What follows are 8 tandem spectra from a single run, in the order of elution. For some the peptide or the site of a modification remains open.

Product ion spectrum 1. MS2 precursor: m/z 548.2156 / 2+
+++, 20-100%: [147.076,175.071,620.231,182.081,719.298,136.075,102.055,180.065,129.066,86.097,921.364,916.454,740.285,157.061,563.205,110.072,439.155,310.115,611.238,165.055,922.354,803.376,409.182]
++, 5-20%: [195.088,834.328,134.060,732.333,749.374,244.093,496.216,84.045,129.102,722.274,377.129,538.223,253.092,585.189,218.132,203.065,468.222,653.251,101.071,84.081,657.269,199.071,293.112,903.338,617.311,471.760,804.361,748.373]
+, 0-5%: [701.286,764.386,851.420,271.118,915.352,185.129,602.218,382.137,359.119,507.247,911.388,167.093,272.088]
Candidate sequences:
1. SSSDVGHDEY, 0.98
Calculated monoisotopic mass: 1094.4152 Da; Precursor error: +1.3 ppm; Stretches of unproven order: H7-E9
Ion assignments: 182.081 -> y1 +Y, 563.205 -> y4 +HDE, 620.231 -> y5 +G, 719.298 -> y6 +V, 834.328 -> y7 +D, 921.364 -> y8 +S, 175.071 -> b2 +SS, 377.129 -> b4 +SD, 293.112 -> y2-H2O, 602.218 -> y5-H2O, 701.286 -> y6-H2O, 903.338 -> y8-H2O, 157.061 -> b2-H2O, 244.093 -> b3-H2O, 359.119 -> b4-H2O, 147.076 -> a2, 167.093 -> GH-CO internal, 195.088 -> GH internal, 203.065 -> SD internal, 253.092 -> HD internal, 310.115 -> GHD internal, 382.137 -> HDE internal, 409.182 -> DVGH internal, 439.155 -> GHDE internal, 84.045 -> immonium E-H2O, 102.055 -> immonium E, 110.072 -> immonium H, 136.075 -> immonium Y

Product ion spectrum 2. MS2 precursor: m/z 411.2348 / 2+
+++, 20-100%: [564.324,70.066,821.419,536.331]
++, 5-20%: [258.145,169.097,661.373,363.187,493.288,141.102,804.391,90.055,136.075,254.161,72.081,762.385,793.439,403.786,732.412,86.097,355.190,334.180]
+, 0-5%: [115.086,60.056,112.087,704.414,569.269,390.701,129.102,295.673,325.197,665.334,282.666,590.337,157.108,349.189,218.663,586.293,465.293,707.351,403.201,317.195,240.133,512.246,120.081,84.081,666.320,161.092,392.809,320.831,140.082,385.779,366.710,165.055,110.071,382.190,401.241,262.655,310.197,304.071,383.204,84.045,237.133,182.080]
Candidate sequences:
1. RPAAPAPAA, 0.60
2. APRPAAPAA, 0.30
Ion assignments, assuming the first: 90.055 -> y1 +A, 161.092 -> y2 +A, 258.145 -> y3 +P, 254.161 -> b2 +RP, 325.197 -> b3 +A, 493.288 -> b5 +AP, 564.324 -> b6 +A, 282.666 -> b6(2+), 661.373 -> b7 +P, 732.412 -> b8 +A, 366.710 -> b8(2+), 240.133 -> y3-H2O, 237.133 -> b2-NH3, 465.293 -> a5, 536.331 -> a6, 704.414 -> a8, 141.102 -> PA-CO internal, 169.097 -> PA internal, 70.066 -> immonium P, 112.087 -> immonium R-NH3

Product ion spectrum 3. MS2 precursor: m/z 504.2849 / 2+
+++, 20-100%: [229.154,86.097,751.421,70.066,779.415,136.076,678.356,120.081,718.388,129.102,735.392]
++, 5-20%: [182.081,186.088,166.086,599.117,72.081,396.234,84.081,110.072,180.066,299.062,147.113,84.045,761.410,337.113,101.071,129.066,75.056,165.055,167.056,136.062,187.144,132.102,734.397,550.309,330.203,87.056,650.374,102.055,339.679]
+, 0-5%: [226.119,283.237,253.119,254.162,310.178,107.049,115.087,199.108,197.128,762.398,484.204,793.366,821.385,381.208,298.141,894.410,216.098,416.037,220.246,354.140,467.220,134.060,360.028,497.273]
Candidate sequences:
1. RPAAPGQTPL, 0.95
Calculated monoisotopic mass: 1006.5560 Da; Precursor error: -0.7 ppm; Stretches of unproven order: R1-P2, P5-G6
Ion assignments: 132.102 -> y1 +L, 229.154 -> y2 +P, 330.203 -> y3 +T, 254.162 -> b2 +RP, 396.234 -> b4 +AA, 550.309 -> b6 +PG, 779.415 -> b8 +QT, 497.273 -> y5-H2O, 761.410 -> b8-H2O, 762.398 -> b8-NH3, 381.208 -> b8-H2O(2+), 751.421 -> a8, 186.088 -> GQ internal, 199.108 -> TP internal, 226.119 -> APG internal, 70.066 -> immonium P, 84.045 -> immonium Q-NH3, 86.097 -> immonium L/I, 101.071 -> immonium Q

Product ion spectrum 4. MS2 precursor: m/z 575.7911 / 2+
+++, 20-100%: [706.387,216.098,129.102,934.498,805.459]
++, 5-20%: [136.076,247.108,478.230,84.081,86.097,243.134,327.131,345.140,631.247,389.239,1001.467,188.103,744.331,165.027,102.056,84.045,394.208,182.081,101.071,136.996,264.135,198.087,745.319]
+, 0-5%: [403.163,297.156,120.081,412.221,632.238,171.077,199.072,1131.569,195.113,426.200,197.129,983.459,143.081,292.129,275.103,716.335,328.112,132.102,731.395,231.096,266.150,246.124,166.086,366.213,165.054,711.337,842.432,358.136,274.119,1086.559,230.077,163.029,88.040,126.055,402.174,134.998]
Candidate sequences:
1. QYQDNIKEL, 0.85
Calculated monoisotopic mass: 1149.5666 Da; Precursor error: +0.9 ppm; Stretches of unproven order: Q1-Y2, D4-I6, K7-E8
Ion assignments: 132.102 -> y1 +L, 389.239 -> y3 +KE, 731.395 -> y6 +DNI, 292.129 -> b2 +QY, 243.134 -> y2-H2O, 842.432 -> y7-NH3, 274.119 -> b2-H2O, 275.103 -> b2-NH3, 402.174 -> b3-H2O, 403.163 -> b3-NH3, 631.247 -> b5-H2O, 632.238 -> b5-NH3, 744.331 -> b6-H2O, 745.319 -> b6-NH3, 1001.467 -> b8-H2O, 101.071 -> a1, 264.135 -> a2, 358.136 -> QDN internal, 84.045 -> immonium E-H2O, 84.081 -> immonium K-NH3, 86.097 -> immonium L/I, 88.040 -> immonium D, 102.056 -> immonium E, 136.076 -> immonium Y

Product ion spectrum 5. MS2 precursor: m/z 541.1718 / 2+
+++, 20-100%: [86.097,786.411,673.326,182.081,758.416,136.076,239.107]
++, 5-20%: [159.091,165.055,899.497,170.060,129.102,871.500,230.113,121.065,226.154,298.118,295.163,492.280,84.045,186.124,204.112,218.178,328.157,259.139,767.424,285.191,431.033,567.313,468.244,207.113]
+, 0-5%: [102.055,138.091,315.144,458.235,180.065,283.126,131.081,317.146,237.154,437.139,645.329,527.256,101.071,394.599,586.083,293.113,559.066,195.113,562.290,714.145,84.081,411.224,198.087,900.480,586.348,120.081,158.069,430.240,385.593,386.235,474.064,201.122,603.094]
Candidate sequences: unknown

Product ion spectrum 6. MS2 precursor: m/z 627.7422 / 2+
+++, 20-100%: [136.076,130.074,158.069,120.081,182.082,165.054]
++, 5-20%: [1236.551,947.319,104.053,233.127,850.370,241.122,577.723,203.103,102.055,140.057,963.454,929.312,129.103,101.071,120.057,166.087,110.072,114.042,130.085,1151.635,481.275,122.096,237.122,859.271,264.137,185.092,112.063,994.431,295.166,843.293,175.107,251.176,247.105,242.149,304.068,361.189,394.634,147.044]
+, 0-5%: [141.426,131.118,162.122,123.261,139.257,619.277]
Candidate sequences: no reliable match

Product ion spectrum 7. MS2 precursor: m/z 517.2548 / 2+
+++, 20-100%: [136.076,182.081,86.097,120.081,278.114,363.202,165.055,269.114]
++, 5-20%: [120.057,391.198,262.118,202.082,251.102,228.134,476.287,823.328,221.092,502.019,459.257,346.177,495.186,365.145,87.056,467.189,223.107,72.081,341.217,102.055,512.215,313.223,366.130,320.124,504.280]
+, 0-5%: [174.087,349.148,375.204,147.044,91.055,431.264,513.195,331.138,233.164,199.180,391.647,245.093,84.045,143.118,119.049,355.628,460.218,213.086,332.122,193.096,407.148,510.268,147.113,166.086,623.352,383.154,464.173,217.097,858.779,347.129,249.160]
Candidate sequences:
1. YGGLIFNSY, 0.99
Calculated monoisotopic mass: 1032.4916 Da; Precursor error: +3.3 ppm; Stretches of unproven order: Y1-G2
Ion assignments: 182.081 -> y1 +Y, 269.114 -> y2 +S, 383.154 -> y3 +N, 221.092 -> b2 +YG, 278.114 -> b3 +G, 391.198 -> b4 +L, 504.280 -> b5 +I, 251.102 -> y2-H2O, 365.145 -> y3-H2O, 366.130 -> y3-NH3, 512.215 -> y4-H2O, 513.195 -> y4-NH3, 193.096 -> a2, 363.202 -> a4, 476.287 -> a5, 174.087 -> NS-CO internal, 202.082 -> NS internal, 228.134 -> GGL internal, 262.118 -> FN internal, 331.138 -> FNS-H2O internal, 341.217 -> GGLI internal, 349.148 -> FNS internal, 375.204 -> IFN internal, 431.264 -> GLIF internal, 86.097 -> immonium L/I, 87.056 -> immonium N, 120.081 -> immonium F, 136.076 -> immonium Y

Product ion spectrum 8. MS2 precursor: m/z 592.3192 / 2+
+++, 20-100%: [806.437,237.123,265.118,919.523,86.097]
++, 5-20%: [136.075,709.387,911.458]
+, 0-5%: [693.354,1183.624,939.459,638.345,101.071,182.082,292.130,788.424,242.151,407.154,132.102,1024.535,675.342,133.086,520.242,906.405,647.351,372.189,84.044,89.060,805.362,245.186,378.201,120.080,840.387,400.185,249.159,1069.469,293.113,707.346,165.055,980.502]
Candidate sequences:
1. YTLPGWRKY, 0.80
Ion assignments: 182.082 -> y1 +Y, 709.387 -> y5, 806.437 -> y6 +P, 919.523 -> y7 +L, 265.118 -> b2 +YT, 378.201 -> b3 +L, 237.123 -> a2, 86.097 -> immonium L/I, 136.075 -> immonium Y

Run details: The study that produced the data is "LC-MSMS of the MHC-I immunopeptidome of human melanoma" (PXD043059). In terms of species, the sample is from Homo sapiens. Sample details: extract: MHC class I immunoprecipitated peptides. Protease treatment was omitted before the peptides were measured. Instrument = orbitrap.